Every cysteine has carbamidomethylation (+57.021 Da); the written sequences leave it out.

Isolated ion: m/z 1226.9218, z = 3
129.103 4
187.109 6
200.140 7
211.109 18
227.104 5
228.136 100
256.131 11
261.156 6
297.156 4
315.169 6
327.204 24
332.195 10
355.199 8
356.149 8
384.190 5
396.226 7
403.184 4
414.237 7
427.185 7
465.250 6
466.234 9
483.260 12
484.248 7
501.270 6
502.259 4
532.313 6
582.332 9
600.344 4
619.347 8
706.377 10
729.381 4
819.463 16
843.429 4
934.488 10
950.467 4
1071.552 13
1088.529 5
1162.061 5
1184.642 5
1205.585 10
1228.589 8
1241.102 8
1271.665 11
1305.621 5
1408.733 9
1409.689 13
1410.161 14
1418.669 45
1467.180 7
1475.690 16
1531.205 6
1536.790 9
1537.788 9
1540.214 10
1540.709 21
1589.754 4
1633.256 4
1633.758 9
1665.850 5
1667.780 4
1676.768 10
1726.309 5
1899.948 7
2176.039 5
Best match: VQVSSVENPEEASFFESFEGAHSLHDLSSSIANK (very strong)
Calculated mass: 3677.7122 Da
Share of listed intensity explained: 90%
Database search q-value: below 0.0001
Peak identities: 261.16 is y2, 332.20 is y3, 532.31 is y5, 619.35 is y6, 706.38 is y7, 819.46 is y8, 934.49 is y9, 1071.55 is y10, 1184.64 is y11, 1271.67 is y12, 1408.73 is y13, 1536.79 is y15, 1665.85 is y16, 1899.95 is y18, 950.47 is y18(2+), 2176.04 is y20, 1088.53 is y20(2+), 1162.06 is y21(2+), 1205.59 is y22(2+), 1241.10 is y23(2+), 1305.62 is y24(2+), 1418.67 is y26(2+), 1475.69 is y27(2+), 1540.21 is y28(2+), 1589.75 is y29(2+), 1633.26 is y30(2+), 1676.77 is y31(2+), 1726.31 is y32(2+), 228.14 is b2, 327.20 is b3, 414.24 is b4, 501.27 is b5, 600.34 is b6, 729.38 is b7, 843.43 is b8, 129.10 is y1-H2O, 315.17 is y3-NH3, 1410.16 is y26-NH3(2+), 1467.18 is y27-NH3(2+), 1531.21 is y28-H2O(2+), 1667.78 is y31-H2O(2+), 211.11 is b2-NH3, 396.23 is b4-H2O, 483.26 is b5-H2O, 484.25 is b5-NH3, 582.33 is b6-H2O, 1633.76 is b15-NH3, 200.14 is a2, 187.11 is int(VS), 227.10 is int(PE), 356.15 is int(PEE), 403.18 is int(SSVE), 427.19 is int(PEEA), 1537.79 is y15 M+1, 1540.71 is y28(2+) M+1

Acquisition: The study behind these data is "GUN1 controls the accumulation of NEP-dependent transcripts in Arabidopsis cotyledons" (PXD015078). Origin (species): Arabidopsis thaliana. Sample conditions: strain: Col-0; genotype: wild type; material: seedlings (cotyledons); treatment: lincomycin; time: 6 days after sowing; extract: soluble protein fraction. The sample was digested using trypsin. Instrument for these spectra: Q Exactive.